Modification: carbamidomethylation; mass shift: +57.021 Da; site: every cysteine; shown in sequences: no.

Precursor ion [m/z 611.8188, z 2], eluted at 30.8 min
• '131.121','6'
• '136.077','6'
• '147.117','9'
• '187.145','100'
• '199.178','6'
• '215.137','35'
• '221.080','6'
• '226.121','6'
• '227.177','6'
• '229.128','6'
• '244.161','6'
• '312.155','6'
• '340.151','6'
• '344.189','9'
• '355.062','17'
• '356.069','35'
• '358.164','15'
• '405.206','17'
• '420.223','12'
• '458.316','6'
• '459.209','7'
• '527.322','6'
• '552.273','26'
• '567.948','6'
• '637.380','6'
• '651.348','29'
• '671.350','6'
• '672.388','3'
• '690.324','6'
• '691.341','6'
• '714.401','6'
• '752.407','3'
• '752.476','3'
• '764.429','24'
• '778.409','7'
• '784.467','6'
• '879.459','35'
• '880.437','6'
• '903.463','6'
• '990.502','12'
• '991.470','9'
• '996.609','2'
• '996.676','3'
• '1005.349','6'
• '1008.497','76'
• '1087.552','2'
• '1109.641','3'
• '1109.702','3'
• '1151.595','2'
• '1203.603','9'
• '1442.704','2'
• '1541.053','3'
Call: TLEDIVFNSGK - 99%
Mods: none; Elemental formula: C54H87N13O19; Calculated mass: 1221.6241 Da; Explained intensity: 59%; Bond coverage: 6 of 10; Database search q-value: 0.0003; Protein's organism: Cicer arietinum; Order not fixed by the main ion series: T1-L2, N8-K11
Ions assigned:
• '131.121','6' "n/a"
• '136.077','6' "n/a"
• '147.117','9' "n/a"
• '187.145','100' "a2"
• '199.178','6' "n/a"
• '215.137','35' "b2"
• '221.080','6' "n/a"
• '226.121','6' "n/a"
• '227.177','6' "n/a"
• '229.128','6' "n/a"
• '244.161','6' "n/a"
• '312.155','6' "n/a"
• '340.151','6' "n/a"
• '344.189','9' "n/a"
• '355.062','17' "n/a"
• '356.069','35' "n/a"
• '358.164','15' "n/a"
• '405.206','17' "y4"
• '420.223','12' "n/a"
• '458.316','6' "n/a"
• '459.209','7' "b4"
• '527.322','6' "n/a"
• '552.273','26' "y5"
• '567.948','6' "n/a"
• '637.380','6' "n/a"
• '651.348','29' "y6"
• '671.350','6' "b6"
• '672.388','3' "n/a"
• '690.324','6' "n/a"
• '691.341','6' "n/a"
• '714.401','6' "n/a"
• '752.407','3' "n/a"
• '752.476','3' "n/a"
• '764.429','24' "y7"
• '778.409','7' "n/a"
• '784.467','6' "n/a"
• '879.459','35' "y8"
• '880.437','6' "n/a"
• '903.463','6' "n/a"
• '990.502','12' "y9-H2O"
• '991.470','9' "y9-NH3"
• '996.609','2' "n/a"
• '996.676','3' "n/a"
• '1005.349','6' "n/a"
• '1008.497','76' "y9"
• '1087.552','2' "n/a"
• '1109.641','3' "n/a"
• '1109.702','3' "n/a"
• '1151.595','2' "n/a"
• '1203.603','9' "n/a"
• '1442.704','2' "n/a"
• '1541.053','3' "n/a"

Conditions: The biological material was derived from Cicer arietinum. The digest was prepared with trypsin. The spectra were recorded on TripleTOF 6600.